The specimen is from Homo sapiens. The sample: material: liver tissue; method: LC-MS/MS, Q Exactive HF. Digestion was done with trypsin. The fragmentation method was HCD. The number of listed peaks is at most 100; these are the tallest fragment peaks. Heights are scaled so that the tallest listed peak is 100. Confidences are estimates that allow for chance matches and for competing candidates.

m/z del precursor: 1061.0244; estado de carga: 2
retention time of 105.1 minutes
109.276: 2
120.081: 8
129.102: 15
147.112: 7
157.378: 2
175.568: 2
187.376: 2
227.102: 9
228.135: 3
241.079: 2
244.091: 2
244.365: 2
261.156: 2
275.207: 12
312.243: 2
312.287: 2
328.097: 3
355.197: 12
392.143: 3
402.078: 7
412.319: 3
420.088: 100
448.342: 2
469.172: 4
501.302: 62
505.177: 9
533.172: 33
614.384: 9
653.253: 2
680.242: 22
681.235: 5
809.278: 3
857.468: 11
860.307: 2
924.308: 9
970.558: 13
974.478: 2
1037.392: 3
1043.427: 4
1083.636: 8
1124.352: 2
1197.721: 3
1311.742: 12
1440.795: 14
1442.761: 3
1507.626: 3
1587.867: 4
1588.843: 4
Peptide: C(cam)EMLFEDLLLNEIPEKK
P(correct): 90%
PTMs: carbamidomethylation on C1; Molecular formula: C94H153N21O30S2; Monoisotopic mass: 2120.0534 Da; Precursor mass error: -9.0 ppm; Share of listed intensity explained: 42%; Bonds covered: 10 of 16; Protein: Protein odr-4 homolog (ODR4, Q5SWX8); Position in protein: 317-333; Taxon: Homo sapiens; Neutral mass: 2120.034 Da
Ions assigned:
501.302  y4
129.102  y1-H2O
1440.795  y12
970.558  y8
275.207  y2
355.197  internal PEK
1311.742  y11
857.468  y7
614.384  y5
1083.636  y9
120.081  immonium F
147.112  y1
1587.867  y13
392.143  internal FED